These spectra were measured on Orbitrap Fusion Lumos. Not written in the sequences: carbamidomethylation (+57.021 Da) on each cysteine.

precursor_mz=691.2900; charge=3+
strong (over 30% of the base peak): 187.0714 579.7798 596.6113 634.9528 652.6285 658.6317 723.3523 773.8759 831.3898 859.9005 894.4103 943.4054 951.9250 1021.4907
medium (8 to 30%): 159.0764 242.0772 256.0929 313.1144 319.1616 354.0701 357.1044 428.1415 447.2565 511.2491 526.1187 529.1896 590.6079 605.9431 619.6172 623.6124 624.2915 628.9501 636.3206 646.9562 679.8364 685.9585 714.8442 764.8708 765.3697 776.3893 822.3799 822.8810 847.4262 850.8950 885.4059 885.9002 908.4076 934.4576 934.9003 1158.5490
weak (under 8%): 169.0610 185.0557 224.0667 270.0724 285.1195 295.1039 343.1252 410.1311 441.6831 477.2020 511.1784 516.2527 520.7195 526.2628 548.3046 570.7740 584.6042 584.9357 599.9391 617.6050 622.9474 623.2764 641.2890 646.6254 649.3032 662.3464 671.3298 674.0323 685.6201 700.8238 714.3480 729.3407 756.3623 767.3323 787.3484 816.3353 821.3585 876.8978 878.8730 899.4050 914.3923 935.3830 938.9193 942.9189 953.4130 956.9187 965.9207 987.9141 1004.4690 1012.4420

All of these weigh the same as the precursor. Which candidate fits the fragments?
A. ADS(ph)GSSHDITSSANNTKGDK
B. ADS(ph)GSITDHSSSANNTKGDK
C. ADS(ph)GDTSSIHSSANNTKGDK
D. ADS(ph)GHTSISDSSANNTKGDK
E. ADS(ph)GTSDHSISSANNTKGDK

Option C. b and y ions matched in the spectrum: 14 for A, 15 for B, 21 for C, 14 for D and 15 for E.

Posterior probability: 98%
What each peak is:
y15^2: 773.8759
parent-H3PO4^3: 658.6317
y10: 1021.4907
y14^2: 723.3523
y18-H3PO4^2: 894.4103
y17^2: 859.9005
y16^2: 831.3898
y19-H3PO4^2: 951.9250
y11^2: 579.7798
b2: 187.0714
y18^2: 943.4054
y9: 934.4576
y11: 1158.5490
y13^2: 679.8364
y3: 319.1616
b5-H3PO4: 428.1415
a2: 159.0764
y15-NH3^2: 765.3697
y8: 847.4262
parent-NH3^3 M+1: 685.9585
b3: 354.0701
b4-H3PO4: 313.1144
y7: 776.3893
y15-H2O^2: 764.8708
y16-NH3^2: 822.8810
b3-H3PO4: 256.0929
y16-H2O^2: 822.3799
y12^2: 636.3206
b5: 526.1187
y10^2: 511.2491
y17-H2O^2: 850.8950
b6-H3PO4: 529.1896
y14-NH3^2: 714.8442
y4: 447.2565
y11-H2O^2: 570.7740
b10-H3PO4^2: 477.2020
y14-H2O^2: 714.3480
parent-NH3^3: 685.6201
y6: 662.3464
y5: 548.3046
y10-NH3: 1004.4690
b2-H2O: 169.0610
b11-H3PO4^2: 520.7195
y13-NH3^2: 671.3298
b9-H3PO4: 816.3353
b19-H3PO4^2: 914.3923